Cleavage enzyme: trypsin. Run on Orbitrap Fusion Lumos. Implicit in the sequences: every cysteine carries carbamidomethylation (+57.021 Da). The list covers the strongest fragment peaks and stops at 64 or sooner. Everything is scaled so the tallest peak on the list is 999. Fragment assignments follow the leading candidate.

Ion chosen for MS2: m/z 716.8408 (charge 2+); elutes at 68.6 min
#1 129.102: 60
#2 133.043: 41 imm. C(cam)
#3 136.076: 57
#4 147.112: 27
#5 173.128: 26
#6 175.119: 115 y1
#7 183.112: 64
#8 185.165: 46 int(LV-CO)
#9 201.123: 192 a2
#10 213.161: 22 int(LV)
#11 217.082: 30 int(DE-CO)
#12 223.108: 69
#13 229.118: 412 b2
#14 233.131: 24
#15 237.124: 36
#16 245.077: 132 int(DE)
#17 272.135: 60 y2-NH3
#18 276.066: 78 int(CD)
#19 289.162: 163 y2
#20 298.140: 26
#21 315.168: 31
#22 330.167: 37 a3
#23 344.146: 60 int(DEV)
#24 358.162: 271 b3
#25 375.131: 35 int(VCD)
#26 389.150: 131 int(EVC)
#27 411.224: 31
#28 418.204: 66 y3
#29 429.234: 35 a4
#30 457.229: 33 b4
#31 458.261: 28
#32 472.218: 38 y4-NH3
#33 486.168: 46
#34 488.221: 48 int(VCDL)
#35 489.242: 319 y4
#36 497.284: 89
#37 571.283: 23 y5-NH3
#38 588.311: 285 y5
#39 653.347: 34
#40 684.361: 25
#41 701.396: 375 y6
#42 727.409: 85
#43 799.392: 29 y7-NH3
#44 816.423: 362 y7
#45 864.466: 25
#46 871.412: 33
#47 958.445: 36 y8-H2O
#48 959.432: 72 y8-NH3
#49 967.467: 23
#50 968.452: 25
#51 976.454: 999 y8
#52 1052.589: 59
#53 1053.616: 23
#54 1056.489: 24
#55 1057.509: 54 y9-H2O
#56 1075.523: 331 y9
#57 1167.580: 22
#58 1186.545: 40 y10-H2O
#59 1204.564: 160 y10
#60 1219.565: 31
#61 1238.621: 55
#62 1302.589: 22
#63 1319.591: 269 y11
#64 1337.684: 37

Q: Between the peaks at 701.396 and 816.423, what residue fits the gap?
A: A difference of 115.027 is observed; it matches aspartate (D), residue mass 115.027.

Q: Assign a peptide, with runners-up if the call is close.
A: IDEVCDLVAENR
How sure: 99%